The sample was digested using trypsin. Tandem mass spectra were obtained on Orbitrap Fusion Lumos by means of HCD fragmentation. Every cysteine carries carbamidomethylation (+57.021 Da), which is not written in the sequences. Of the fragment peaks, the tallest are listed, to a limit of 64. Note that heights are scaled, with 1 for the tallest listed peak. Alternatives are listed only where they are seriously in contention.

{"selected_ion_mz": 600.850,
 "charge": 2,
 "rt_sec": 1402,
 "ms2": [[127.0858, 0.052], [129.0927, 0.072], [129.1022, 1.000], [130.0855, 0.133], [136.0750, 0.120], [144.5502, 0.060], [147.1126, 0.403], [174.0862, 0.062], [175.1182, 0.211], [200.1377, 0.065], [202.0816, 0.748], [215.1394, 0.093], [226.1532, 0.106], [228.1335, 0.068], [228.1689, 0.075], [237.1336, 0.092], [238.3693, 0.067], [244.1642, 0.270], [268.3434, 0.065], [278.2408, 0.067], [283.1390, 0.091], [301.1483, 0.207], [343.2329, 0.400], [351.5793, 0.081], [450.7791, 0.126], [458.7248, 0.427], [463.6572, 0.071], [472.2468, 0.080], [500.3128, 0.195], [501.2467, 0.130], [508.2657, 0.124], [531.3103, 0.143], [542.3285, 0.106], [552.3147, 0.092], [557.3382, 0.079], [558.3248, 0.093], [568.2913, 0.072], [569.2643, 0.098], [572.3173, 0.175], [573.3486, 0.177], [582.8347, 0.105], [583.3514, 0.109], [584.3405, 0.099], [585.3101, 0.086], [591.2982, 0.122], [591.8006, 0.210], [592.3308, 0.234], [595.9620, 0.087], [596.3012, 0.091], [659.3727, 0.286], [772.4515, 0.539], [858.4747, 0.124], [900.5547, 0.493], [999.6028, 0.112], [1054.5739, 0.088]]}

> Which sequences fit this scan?
SNVKIQSTPVK, probability 99%

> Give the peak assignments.
129.1022 -> y(1)-H2O+, 130.0855 -> y(1)-NH3+, 147.1126 -> y(1)+, 174.0862 -> a(2)+, 202.0816 -> b(2)+, 228.1689 -> y(2)-H2O+, 283.1390 -> b(3)-H2O+, 301.1483 -> b(3)+, 343.2329 -> y(3)+, 450.7791 -> y(8)++, 500.3128 -> y(9)++, 531.3103 -> y(5)+, 542.3285 -> b(5)+, 557.3382 -> y(10)++, 592.3308 -> precursor-NH3++, 659.3727 -> y(6)+, 772.4515 -> y(7)+, 858.4747 -> b(8)+, 900.5547 -> y(8)+, 999.6028 -> y(9)+, 1054.5739 -> b(10)+